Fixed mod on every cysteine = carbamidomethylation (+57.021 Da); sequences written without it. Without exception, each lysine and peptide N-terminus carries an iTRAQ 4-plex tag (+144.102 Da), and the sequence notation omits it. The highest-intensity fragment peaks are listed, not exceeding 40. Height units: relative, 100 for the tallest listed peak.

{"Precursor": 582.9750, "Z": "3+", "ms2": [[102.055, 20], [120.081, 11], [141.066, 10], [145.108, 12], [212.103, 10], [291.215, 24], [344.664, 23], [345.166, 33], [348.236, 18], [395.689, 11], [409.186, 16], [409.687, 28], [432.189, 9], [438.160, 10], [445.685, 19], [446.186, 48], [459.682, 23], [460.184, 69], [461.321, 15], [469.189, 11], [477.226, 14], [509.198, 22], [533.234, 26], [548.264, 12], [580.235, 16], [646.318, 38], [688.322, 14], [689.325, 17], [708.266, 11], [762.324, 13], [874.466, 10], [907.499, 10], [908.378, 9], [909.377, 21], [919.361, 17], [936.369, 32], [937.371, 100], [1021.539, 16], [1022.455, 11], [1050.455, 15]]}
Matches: {"PMCIPPPYADLGK": "99%"}
Modified residues: only the fixed ones
Molecular formula: C74[13C]6H127N17[15N]2O20S2
Precursor mass error: -3.2 ppm
Explained intensity: 17%
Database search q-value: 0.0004
From protein: Non-selective voltage-gated ion channel VDAC2 (Vdac2, Q60930)
Observed mass: 1745.903 Da
Order not fixed by the main ion series: P1-C3, P7-D10
Fragment ions:
tag ion	145.108
y1	291.215
y2	348.236
y3	461.321
b3	533.234
b4	646.318
y7	907.499

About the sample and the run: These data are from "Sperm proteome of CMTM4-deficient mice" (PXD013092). The biological source of the sample is Mus musculus. Conditions of this sample: material: sperm; itraq mix: Cmtm4 knockout and wild type. Proteins were subjected to digestion with trypsin. Tandem mass spectra were obtained on Q Exactive.